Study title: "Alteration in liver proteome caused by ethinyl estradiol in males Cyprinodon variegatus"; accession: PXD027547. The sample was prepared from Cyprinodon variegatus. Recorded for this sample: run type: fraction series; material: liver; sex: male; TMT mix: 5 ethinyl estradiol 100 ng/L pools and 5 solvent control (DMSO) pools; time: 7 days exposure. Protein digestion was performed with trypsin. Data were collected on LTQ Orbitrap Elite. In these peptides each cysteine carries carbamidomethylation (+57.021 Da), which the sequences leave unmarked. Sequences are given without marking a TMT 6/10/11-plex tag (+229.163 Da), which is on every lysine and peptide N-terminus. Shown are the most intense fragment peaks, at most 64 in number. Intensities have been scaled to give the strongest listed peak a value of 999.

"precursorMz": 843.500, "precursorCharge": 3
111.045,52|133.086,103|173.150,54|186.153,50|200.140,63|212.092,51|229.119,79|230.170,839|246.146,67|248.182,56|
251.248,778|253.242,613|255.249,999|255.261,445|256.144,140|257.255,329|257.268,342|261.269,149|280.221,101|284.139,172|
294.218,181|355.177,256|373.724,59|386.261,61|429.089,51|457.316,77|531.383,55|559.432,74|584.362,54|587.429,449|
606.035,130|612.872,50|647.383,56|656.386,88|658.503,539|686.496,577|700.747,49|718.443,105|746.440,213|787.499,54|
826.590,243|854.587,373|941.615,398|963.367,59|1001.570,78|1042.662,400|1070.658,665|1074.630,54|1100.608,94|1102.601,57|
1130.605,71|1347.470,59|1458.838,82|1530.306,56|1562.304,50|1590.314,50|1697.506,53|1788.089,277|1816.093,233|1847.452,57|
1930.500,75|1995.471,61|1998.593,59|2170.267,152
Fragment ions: 230.170 (intact tag) | 1070.658 (b6) | 686.496 (b2) | 658.503 (a2) | 587.429 (b1) | 1042.662 (a6) | 941.615 (b5) | 854.587 (b4) | 355.177 (internal PWA) | 826.590 (a4) | 1816.093 (b11) | 746.440 (internal PGSFK) | 294.218 (b1^2) | 2170.267 (b14) | 656.386 (b9^2) | 1458.838 (b10) | 229.119 (y2-17) | 559.432 (a1) | 246.146 (y2) | 647.383 (b9-18^2) | 584.362 (b7^2) | 612.872 (b8^2)
Call: KVPASEPGSFKPWALNI - secure, 99%
Mods: only the fixed ones | Formula: C111[13C]12H193N24[15N]3O29 | Intensity explained: 49% | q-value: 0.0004 | Precursor neutral mass: 2527.478 Da